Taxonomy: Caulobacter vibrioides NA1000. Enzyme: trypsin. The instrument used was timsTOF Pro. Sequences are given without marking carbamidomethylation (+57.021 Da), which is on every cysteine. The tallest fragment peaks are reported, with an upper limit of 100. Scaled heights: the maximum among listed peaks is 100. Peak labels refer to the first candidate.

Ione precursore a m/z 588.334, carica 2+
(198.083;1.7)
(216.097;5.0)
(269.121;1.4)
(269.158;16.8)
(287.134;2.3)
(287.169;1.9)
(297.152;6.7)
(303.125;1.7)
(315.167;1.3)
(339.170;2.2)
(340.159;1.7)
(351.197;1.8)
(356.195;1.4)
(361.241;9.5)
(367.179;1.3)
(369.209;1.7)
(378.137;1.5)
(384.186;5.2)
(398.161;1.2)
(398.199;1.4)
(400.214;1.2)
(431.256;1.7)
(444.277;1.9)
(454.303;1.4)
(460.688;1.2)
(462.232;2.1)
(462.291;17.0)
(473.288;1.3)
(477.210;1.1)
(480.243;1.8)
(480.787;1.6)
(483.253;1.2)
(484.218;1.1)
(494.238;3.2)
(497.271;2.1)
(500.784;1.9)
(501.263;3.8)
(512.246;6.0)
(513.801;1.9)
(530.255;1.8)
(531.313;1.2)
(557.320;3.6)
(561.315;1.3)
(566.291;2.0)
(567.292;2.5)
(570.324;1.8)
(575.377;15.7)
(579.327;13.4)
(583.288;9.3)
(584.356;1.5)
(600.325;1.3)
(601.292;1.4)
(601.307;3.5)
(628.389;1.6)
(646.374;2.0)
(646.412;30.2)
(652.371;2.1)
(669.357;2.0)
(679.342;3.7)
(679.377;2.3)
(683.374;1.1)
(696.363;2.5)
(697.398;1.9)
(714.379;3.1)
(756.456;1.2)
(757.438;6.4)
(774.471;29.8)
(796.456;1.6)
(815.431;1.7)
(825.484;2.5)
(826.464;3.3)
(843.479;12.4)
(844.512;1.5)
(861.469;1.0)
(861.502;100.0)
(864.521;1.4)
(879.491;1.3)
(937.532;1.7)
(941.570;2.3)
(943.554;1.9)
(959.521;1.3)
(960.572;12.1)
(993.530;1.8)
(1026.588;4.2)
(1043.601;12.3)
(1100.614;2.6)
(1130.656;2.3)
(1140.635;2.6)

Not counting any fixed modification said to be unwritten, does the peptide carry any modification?
No, none to report.

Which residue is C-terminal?
Residue: lysine (K).

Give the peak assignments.
198.083 is b3-H2O; 216.097 is b3; 287.134 is int SQA; 287.169 is a4; 297.152 is b4-H2O; 315.167 is b4; 361.241 is y3; 384.186 is b5-H2O; 431.256 is y8++; 444.277 is y4-H2O; 462.291 is y4; 480.787 is y9++; 512.246 is b6-H2O; 530.255 is b6; 531.313 is y10++; 575.377 is y5; 579.327 is prec-H2O++; 583.288 is b7-H2O; 601.292 is b7; 646.412 is y6; 696.363 is b8-H2O; 714.379 is b8; 756.456 is y7-H2O; 757.438 is y7-NH3; 774.471 is y7; 815.431 is b9; 843.479 is y8-H2O; 861.502 is y8; 943.554 is y9-NH3; 960.572 is y9; 1043.601 is y10-H2O; 1100.614 is y11-H2O

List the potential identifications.
1. GGTVSQALTTLK: 99%

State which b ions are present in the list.
b3, b4, b6, b7, b8 and b9.